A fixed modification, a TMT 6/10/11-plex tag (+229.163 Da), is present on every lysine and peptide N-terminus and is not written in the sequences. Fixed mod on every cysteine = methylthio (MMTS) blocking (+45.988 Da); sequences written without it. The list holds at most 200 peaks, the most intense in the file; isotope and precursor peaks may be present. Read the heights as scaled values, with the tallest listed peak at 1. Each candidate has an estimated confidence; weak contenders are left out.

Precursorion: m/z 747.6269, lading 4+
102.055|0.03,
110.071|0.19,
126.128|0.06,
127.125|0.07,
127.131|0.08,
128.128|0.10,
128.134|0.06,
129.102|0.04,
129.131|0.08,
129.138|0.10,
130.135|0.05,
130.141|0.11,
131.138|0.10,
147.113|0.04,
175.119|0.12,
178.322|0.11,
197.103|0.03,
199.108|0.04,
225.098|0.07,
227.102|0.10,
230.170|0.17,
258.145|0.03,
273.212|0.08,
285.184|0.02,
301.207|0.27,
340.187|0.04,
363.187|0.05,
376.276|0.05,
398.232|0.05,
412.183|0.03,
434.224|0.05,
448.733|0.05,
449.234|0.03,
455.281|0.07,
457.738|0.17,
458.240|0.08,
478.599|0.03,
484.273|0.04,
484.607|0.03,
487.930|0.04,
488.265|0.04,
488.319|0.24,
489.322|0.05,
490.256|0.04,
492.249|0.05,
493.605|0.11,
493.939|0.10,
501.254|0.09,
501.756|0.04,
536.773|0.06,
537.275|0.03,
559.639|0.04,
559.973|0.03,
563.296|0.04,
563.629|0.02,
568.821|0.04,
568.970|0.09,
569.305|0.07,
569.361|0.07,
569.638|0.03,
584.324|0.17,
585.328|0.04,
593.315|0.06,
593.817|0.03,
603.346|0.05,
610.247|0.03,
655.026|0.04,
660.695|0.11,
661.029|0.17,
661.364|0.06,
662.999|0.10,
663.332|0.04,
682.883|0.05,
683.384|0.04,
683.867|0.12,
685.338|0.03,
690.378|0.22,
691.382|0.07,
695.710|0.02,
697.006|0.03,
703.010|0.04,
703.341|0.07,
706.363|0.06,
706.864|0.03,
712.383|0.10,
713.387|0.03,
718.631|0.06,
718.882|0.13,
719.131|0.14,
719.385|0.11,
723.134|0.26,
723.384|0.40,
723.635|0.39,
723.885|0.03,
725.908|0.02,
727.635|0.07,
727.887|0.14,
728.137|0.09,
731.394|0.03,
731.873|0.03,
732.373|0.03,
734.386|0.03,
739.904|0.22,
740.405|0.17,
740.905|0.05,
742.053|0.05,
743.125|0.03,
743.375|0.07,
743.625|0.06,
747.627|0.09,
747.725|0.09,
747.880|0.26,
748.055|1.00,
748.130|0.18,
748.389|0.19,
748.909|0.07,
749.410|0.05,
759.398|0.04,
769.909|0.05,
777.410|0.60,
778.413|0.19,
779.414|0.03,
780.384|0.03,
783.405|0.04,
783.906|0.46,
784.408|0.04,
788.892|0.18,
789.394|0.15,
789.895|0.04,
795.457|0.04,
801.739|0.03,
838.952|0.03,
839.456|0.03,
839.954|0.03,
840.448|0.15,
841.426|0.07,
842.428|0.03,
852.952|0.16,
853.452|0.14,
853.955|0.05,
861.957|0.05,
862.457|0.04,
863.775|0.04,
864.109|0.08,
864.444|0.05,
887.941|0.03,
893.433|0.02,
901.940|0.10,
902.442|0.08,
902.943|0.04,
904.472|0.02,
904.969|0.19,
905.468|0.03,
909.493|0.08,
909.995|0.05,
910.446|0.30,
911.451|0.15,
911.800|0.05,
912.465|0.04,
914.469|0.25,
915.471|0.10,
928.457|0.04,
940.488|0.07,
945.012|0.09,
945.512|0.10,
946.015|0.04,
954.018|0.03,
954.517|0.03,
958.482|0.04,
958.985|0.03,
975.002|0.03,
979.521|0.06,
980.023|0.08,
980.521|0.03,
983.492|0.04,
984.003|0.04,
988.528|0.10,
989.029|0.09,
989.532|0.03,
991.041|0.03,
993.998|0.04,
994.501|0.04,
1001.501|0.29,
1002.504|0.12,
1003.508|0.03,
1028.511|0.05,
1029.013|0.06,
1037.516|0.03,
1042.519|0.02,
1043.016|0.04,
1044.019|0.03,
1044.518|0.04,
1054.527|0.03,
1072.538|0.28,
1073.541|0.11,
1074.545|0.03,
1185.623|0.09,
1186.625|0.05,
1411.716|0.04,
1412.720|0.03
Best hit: APGEQES[Phospho]PKNPEIASHSSDSLLR
Estimated probability: 99%
Formula: C118[13C]8H206N33[15N]2O46P
Calculated monoisotopic mass: 2986.4803 Da
Taxon: Mus musculus
Order not shown by the fragments: P2-G3, P8-K9, P11-E12, S20-L22
Peak identities: 102.055 = immonium E, 110.071 = immonium H, 126.128 = tag reporter, 127.125 = tag reporter, 127.131 = tag reporter, 128.128 = tag reporter, 128.134 = tag reporter, 129.131 = tag reporter, 129.138 = tag reporter, 130.135 = tag reporter, 130.141 = tag reporter, 131.138 = tag reporter, 175.119 = y1+, 197.103 = int(SH-CO), 199.108 = int(PE-CO), 225.098 = int(SH), 227.102 = int(PE), 230.170 = tag ion, 273.212 = a1+, 301.207 = b1+, 340.187 = int(PEI), 412.183 = int(PGEQ), 448.733 = y8-H2O++, 449.234 = y8-H2O++ isotope, 455.281 = b3+, 457.738 = y8++, 458.240 = y8++ isotope, 488.319 = y4+, 489.322 = y4+ isotope, 492.249 = y9-H2O++, 501.254 = y9++, 501.756 = y9++ isotope, 536.773 = y10++, 537.275 = y10++ isotope, 569.361 = int(PKN), 584.324 = b4+, 585.328 = b4+ isotope, 593.315 = y11++, 593.817 = y11++ isotope, 603.346 = y5+, 660.695 = y16+++, 661.029 = y16+++ isotope, 661.364 = y16+++ 2nd isotope, 682.883 = b9-H3PO4++, 683.384 = b9-H3PO4++ isotope, 690.378 = y6+, 691.382 = y6+ isotope, 706.363 = y13++, 706.864 = y13++ isotope, 712.383 = b5+, 713.387 = b5+ isotope, 723.134 = p-H3PO4++++, 723.384 = p-H3PO4++++ isotope, 723.635 = p-H3PO4++++ 2nd isotope, 723.885 = p-H3PO4++++ 3rd isotope, 731.873 = b9++, 732.373 = b9++ isotope, 739.904 = b10-H3PO4++, 740.405 = b10-H3PO4++ isotope, 740.905 = b10-H3PO4++ 2nd isotope, 743.125 = p-H2O++++, 743.375 = p-NH3++++, 743.625 = p-NH3++++ isotope, 747.627 = p++++, 747.880 = p++++ isotope, 748.130 = p++++ 2nd isotope, 759.398 = y7-H2O+, 777.410 = y7+, 778.413 = y7+ isotope, 779.414 = y7+ 2nd isotope, 780.384 = b10-NH3++, 788.892 = b10++, 789.394 = b10++ isotope, 789.895 = b10++ 2nd isotope, 795.457 = int(PKNPE), 841.426 = b6+, 842.428 = b6+ isotope, 852.952 = b12-H3PO4++, 853.452 = b12-H3PO4++ isotope, 853.955 = b12-H3PO4++ 2nd isotope, 893.433 = b12-NH3++, 901.940 = b12++, 902.442 = b12++ isotope, 902.943 = b12++ 2nd isotope, 909.493 = b13-H3PO4++, 909.995 = b13-H3PO4++ isotope, 910.446 = b7-H3PO4+, 911.451 = b7-H3PO4+ isotope, 914.469 = y8+, 915.471 = y8+ isotope, 945.012 = b14-H3PO4++, 945.512 = b14-H3PO4++ isotope, 946.015 = b14-H3PO4++ 2nd isotope, 958.482 = b13++, 958.985 = b13++ isotope, 983.492 = y9-H2O+, 988.528 = b15-H3PO4++, 989.029 = b15-H3PO4++ isotope, 989.532 = b15-H3PO4++ 2nd isotope, 993.998 = b14++, 994.501 = b14++ isotope, 1001.501 = y9+, 1002.504 = y9+ isotope, 1003.508 = y9+ 2nd isotope, 1028.511 = b15-H2O++, 1029.013 = b15-H2O++ isotope, 1037.516 = b15++, 1054.527 = y10-H2O+, 1072.538 = y10+, 1073.541 = y10+ isotope, 1074.545 = y10+ 2nd isotope, 1185.623 = y11+, 1186.625 = y11+ isotope, 1411.716 = y13+, 1412.720 = y13+ isotope

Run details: Source organism: Mus musculus. Sample details: strain: C57BL/6J; material: quadriceps muscle; extract: TiO2 phosphopeptide enrichment (acetyl-lysine flow-through); sex: male; mixed groups: young, aged, aged + Corylin, pooled reference. The peptides result from digestion with trypsin. Which instrument? Orbitrap Fusion Lumos.